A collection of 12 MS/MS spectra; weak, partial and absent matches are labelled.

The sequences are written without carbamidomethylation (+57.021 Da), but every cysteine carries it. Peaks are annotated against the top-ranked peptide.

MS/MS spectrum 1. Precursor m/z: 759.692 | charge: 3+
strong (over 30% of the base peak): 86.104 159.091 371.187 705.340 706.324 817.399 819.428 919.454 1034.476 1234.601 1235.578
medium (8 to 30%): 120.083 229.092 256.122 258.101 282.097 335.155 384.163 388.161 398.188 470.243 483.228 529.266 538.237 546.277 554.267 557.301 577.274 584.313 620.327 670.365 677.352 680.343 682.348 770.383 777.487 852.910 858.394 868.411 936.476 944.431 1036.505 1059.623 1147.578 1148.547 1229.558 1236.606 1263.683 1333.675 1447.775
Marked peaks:
335.155 y2
577.274 y4
705.340 y5
919.454 y7
1034.476 y8
1147.578 y9
1234.601 y10
1333.675 y11
470.243 internal VPCL
159.091 Imm-W
Peptide matches:
* GAWCVPCLVSLDTLQELCR | fairly high
Elemental formula: C97H157N27O30S3
Theoretical neutral mass: 2276.0752 Da
Matched intensity: 30%

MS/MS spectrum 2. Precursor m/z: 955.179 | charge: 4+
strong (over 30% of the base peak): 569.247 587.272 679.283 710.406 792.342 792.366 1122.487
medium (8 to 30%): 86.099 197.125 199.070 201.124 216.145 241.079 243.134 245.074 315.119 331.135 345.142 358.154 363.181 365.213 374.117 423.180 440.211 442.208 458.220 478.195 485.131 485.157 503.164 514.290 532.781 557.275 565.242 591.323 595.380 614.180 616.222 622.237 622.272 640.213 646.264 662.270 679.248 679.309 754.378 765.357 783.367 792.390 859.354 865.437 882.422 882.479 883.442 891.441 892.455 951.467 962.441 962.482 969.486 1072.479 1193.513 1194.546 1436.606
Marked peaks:
363.181 y3
565.242 y5
622.272 y6
679.283 y7
792.366 y8
891.441 y9
962.482 y10
1122.487 y11
1436.606 y14
345.142 b3
458.220 b4
587.272 b5
969.486 b9
662.270 y7-NH3
199.070 b2-NH3
440.211 b4-H2O
569.247 b5-H2O
865.437 b8-NH3
951.467 b9-H2O
374.117 internal EED
595.380 internal PVVSLV
86.099 Imm-L/I
Peptide matches:
* QSELEPVVSLVDVLEEDEELENEACAVLGGSDSEK | fairly high
Elemental formula: C159H257N39O67S
Theoretical neutral mass: 3816.7623 Da
Matched intensity: 45%

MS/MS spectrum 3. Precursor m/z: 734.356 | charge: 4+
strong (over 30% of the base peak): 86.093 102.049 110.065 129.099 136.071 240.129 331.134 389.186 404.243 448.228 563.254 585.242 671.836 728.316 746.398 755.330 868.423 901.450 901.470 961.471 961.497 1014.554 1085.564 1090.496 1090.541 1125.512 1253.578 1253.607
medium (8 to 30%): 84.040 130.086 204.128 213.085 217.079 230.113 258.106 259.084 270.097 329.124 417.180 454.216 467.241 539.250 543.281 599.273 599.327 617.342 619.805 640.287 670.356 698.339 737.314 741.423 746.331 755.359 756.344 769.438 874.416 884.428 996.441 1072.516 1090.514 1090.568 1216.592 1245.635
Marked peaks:
617.342 y5
746.398 y6
961.471 y8
1090.514 y9
1253.578 y10
1090.541 y18²⁺
539.250 b6
755.330 b8
868.423 b9
1125.512 b11
563.254 b11²⁺
619.805 b12²⁺
130.086 y1-NH3
599.327 y5-H2O
1072.516 y9-H2O
737.314 b8-H2O
86.093 Imm-L/I
Peptide matches:
* GGHSTVTDLQELLGCLYESQEEELVK | fairly high
Elemental formula: C125H200N32O47S
Theoretical neutral mass: 2933.3964 Da
Matched intensity: 32%

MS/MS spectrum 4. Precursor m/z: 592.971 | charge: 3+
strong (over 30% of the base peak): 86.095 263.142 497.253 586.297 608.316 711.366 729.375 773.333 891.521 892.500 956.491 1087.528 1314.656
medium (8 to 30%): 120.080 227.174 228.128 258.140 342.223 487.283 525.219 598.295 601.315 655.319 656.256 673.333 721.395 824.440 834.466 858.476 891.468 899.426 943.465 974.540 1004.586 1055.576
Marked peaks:
608.316 y4
721.395 y5
834.466 y6
891.521 y7
1004.586 y8
824.440 y15²⁺
773.333 b8
943.465 b10
258.140 y2-NH3
656.256 b7-H2O
86.095 Imm-L/I
120.080 Imm-F
Peptide matches:
* EEMGIGGVLGLLWFQK | fairly high
Elemental formula: C83H129N19O22S
Theoretical neutral mass: 1775.9280 Da
Matched intensity: 36%

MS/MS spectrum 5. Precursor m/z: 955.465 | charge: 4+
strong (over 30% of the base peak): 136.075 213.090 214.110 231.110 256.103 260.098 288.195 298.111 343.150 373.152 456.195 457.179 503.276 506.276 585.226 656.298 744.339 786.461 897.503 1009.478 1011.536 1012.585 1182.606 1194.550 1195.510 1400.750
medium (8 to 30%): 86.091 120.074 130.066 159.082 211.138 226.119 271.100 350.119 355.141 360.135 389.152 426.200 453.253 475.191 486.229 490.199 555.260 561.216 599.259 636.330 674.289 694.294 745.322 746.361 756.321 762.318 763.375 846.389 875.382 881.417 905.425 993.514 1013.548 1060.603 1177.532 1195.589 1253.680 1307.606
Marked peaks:
786.461 y6
506.276 y8²⁺
1182.606 y10
1253.680 y11
1400.750 y12
350.119 b3
561.216 b5-H2O
674.289 b6-H2O
Peptide matches:
* SMMQTLAQNPDFAAQMMVNVPLFAGNPQLQEQLR | low

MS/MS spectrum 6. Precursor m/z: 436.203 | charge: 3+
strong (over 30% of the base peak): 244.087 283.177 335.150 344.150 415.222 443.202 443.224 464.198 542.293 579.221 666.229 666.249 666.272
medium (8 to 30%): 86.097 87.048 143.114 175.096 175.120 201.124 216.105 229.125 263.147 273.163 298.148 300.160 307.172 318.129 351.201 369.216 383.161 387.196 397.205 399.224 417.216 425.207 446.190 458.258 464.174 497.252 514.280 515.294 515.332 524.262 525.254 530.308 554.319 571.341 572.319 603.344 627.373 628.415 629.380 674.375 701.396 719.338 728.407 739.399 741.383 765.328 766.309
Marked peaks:
175.120 y1
335.150 y2
464.198 y3
579.221 y4
666.249 y5
765.328 y6
383.161 y6²⁺
344.150 b3
443.224 b4
542.293 b5
318.129 y2-NH3
446.190 y3-H2O
425.207 b4-H2O
524.262 b5-H2O
201.124 a2
415.222 a4
Peptide matches:
* VEDVVVSDECR | high
Elemental formula: C52H87N15O22S
Theoretical neutral mass: 1305.5871 Da
Matched intensity: 39%

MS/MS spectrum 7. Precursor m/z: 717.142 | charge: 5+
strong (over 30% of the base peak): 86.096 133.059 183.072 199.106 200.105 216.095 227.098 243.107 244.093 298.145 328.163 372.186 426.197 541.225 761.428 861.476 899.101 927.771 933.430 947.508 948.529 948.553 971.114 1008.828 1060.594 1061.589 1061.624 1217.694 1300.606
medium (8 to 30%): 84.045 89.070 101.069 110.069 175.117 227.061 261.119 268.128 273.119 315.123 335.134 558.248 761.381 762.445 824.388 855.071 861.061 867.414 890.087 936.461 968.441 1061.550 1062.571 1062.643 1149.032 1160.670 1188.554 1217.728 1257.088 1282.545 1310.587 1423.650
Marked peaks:
133.059 y1
261.119 y2
558.248 y5
200.105 b2
328.163 b3
1188.554 b21²⁺
1257.088 b22²⁺
1300.606 b23²⁺
867.414 b23³⁺
933.430 b25³⁺
971.114 b26³⁺
1008.828 b27³⁺
243.107 y2-H2O
244.093 y2-NH3
541.225 y5-NH3
936.461 b10-NH3
426.197 internal PEAQ
84.045 Imm-E-H2O
86.096 Imm-L/I
101.069 Imm-Q
110.069 Imm-H
Peptide matches:
* AQQGPSAQGKPTYFREEEEEIHSPTLLPEAQN | fairly high
Elemental formula: C155H237N43O55
Theoretical neutral mass: 3580.7070 Da
Matched intensity: 34%

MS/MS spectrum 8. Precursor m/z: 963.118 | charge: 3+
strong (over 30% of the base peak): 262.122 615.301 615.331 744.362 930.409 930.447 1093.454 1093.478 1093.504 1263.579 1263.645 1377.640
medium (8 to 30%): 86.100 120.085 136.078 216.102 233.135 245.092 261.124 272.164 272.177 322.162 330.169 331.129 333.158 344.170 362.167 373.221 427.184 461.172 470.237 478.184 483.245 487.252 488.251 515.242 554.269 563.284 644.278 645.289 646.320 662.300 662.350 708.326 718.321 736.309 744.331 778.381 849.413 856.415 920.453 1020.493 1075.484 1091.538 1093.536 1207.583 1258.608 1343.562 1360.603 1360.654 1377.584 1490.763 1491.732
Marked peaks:
272.177 y2
373.221 y3
615.331 y5
744.362 y6
930.447 y7
1093.504 y8
1377.640 y11
1490.763 y12
262.122 b2
478.184 b4
470.237 y4-NH3
1075.484 y8-H2O
1360.603 y11-NH3
245.092 b2-NH3
461.172 b4-NH3
645.289 b6-NH3
330.169 internal TDI
331.129 internal NTD
136.078 Imm-Y
Peptide matches:
* FNTDIAPYTTCLINGIYWEQNTPR | fairly high
Elemental formula: C130H191N33O40S
Theoretical neutral mass: 2886.3647 Da
Matched intensity: 41%

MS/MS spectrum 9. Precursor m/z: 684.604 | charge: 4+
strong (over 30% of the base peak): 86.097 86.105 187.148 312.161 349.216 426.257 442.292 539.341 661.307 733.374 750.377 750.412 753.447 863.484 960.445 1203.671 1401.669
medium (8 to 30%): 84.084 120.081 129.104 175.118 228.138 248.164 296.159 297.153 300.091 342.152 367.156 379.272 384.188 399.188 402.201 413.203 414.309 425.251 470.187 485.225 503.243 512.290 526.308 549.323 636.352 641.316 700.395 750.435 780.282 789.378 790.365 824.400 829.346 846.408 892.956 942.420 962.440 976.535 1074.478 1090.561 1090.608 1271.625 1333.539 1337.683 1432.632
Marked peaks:
248.164 y2
549.323 y5
636.352 y6
750.412 y7
863.484 y8
1090.608 y10
1203.671 y11
753.447 b7
1401.669 b13
733.374 y7-NH3
425.251 b8-NH3²⁺
86.097 Imm-L/I
Peptide matches:
* KISIPVDISDSDMMLNIINSSITTK | fairly high
Elemental formula: C117H203N29O41S2
Theoretical neutral mass: 2734.4133 Da
Matched intensity: 31%

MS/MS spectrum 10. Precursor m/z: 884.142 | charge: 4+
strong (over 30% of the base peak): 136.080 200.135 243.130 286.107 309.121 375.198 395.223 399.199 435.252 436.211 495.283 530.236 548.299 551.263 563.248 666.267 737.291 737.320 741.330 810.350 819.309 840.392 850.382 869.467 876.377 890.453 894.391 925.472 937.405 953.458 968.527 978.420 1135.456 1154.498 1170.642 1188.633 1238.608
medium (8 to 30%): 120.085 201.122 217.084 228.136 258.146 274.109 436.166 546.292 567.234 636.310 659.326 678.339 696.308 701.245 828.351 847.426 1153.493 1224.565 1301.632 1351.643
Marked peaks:
436.211 y4
666.267 y6
737.320 y7
850.382 y8
937.405 y9
1153.493 y11
228.136 b2
375.198 b3
810.350 b6
1135.456 y11-H2O
200.135 a2
Peptide matches:
* NLFFQCMSQTLPTSNYFTTVSESLADDSSSR | fairly high
Elemental formula: C151H229N39O55S2
Theoretical neutral mass: 3532.5763 Da
Matched intensity: 25%

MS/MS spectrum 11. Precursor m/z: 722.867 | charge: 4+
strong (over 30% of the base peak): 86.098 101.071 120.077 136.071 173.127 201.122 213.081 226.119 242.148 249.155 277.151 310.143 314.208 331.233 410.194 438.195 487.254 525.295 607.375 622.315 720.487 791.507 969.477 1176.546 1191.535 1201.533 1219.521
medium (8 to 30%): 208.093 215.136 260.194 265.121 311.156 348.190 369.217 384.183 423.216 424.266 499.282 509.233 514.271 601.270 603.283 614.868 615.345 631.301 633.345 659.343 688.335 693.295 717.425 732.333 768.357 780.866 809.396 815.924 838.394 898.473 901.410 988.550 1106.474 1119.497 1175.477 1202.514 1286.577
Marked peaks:
260.194 y2
331.233 y3
607.375 y5
791.507 y7
201.122 b2
314.208 b3
173.127 a2
348.190 internal ALY
438.195 internal PPDQ
509.233 internal PPDQA
622.315 internal PPDQAL
86.098 Imm-L/I
101.071 Imm-Q
Peptide matches:
* SLLQPQEDDRVMFTPPDQALYLAIK | fairly high
Elemental formula: C130H206N32O40S
Theoretical neutral mass: 2887.4790 Da
Matched intensity: 32%

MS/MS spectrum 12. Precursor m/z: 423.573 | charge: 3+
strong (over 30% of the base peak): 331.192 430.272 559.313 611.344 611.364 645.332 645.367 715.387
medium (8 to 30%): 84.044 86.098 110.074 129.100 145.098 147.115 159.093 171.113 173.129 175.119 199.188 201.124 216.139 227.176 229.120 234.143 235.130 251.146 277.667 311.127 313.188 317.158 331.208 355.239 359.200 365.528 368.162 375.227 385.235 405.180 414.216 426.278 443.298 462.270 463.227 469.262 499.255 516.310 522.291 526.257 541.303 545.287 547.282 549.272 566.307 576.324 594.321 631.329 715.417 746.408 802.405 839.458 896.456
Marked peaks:
147.115 y1
234.143 y2
331.192 y3
430.272 y4
559.313 y5
715.387 y7
227.176 b2
355.239 b3
426.278 b4
611.344 b6
839.458 b8
313.188 y3-H2O
541.303 y5-H2O
594.321 b6-NH3
84.044 Imm-E-H2O
86.098 Imm-L/I
Peptide matches:
* LLQAQGVEVPSK | high
Elemental formula: C56H97N15O18
Theoretical neutral mass: 1267.7136 Da
Matched intensity: 40%

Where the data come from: Derived from Homo sapiens. Enzyme: trypsin. The data come from TripleTOF 5600.